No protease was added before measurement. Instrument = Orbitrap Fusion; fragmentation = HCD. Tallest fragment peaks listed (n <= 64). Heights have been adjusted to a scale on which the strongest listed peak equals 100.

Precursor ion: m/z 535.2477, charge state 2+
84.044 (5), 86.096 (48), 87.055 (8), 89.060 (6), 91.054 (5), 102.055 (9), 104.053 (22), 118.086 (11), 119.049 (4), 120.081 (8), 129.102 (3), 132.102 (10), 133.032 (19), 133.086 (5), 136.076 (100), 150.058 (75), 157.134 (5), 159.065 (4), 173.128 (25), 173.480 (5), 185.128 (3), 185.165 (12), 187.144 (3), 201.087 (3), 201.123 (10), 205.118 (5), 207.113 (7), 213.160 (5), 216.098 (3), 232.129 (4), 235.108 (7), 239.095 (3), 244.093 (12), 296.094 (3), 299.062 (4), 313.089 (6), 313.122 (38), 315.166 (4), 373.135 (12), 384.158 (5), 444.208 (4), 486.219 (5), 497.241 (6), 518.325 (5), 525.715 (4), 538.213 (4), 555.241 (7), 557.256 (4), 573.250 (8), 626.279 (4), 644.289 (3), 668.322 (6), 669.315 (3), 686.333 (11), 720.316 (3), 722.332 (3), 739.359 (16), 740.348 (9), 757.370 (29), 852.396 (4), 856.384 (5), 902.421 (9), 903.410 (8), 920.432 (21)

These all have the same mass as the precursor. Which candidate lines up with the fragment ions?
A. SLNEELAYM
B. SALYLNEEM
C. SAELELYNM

Candidate A, SLNEELAYM. Match counts for b and y ions: 12 for A, 2 for B and 2 for C.

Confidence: 0.99
Explained peaks:
Imm-E-H2O 84.044
Imm-L/I 86.096
Imm-N 87.055
Imm-E 102.055
Imm-M 104.053
Imm-Y 136.076
y1 150.058
int LA-CO 157.134
a2 173.128
int LA 185.128
b2 201.123
int AY-CO 207.113
int NE-CO 216.098
int AY 235.108
int NE 244.093
y2 313.122
b3 315.166
int NEE 373.135
y3 384.158
b4 444.208
int LNEE 486.219
y4 497.241
b5-H2O 555.241
b5 573.250
y5 626.279
b6-H2O 668.322
b6-NH3 669.315
b6 686.333
b7-H2O 739.359
b7-NH3 740.348
b7 757.370
b8-H2O 902.421
b8-NH3 903.410
b8 920.432